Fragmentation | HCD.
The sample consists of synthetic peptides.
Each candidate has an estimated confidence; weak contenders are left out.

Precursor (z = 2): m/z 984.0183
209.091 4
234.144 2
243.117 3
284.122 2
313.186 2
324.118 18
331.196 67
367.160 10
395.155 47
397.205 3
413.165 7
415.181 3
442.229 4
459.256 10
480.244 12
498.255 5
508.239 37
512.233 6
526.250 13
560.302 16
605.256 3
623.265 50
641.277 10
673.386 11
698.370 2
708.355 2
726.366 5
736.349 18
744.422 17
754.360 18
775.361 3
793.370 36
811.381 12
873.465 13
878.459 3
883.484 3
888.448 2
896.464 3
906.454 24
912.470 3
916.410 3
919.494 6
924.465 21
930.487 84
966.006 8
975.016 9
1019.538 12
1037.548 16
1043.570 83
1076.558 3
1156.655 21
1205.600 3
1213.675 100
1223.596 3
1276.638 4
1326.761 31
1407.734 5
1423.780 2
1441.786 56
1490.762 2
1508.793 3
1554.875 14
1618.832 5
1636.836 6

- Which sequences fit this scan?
  EPDALDLGILGEALTQPSK
Chance of being right: 99%

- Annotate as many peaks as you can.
  234.144  y2+
331.196  y3+
459.256  y4+
560.302  y5+
673.386  y6+
744.422  y7+
873.465  y8+
930.487  y9+
1043.570  y10+
1156.655  y11+
1213.675  y12+
1326.761  y13+
1441.786  y14+
1554.875  y15+
919.494  y18++
413.165  b4+
526.250  b5+
641.277  b6+
754.360  b7+
811.381  b8+
924.465  b9+
1037.548  b10+
1407.734  b14+
1508.793  b15+
1636.836  b16+
313.186  y3-H2O+
442.229  y4-NH3+
912.470  y9-H2O+
1423.780  y14-H2O+
209.091  b2-H2O+
324.118  b3-H2O+
395.155  b4-H2O+
508.239  b5-H2O+
623.265  b6-H2O+
736.349  b7-H2O+
793.370  b8-H2O+
906.454  b9-H2O+
1019.538  b10-H2O+
1076.558  b11-H2O+
1205.600  b12-H2O+
1276.638  b13-H2O+
1490.762  b15-H2O+
1618.832  b16-H2O+
498.255  a5+
726.366  a7+
896.464  a9+
975.016  parent-H2O++
284.122  internal PDA
397.205  internal PDAL
415.181  internal DALD
512.233  internal PDALD

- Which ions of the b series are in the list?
  b4, b5, b6, b7, b8, b9, b10, b14, b15 and b16.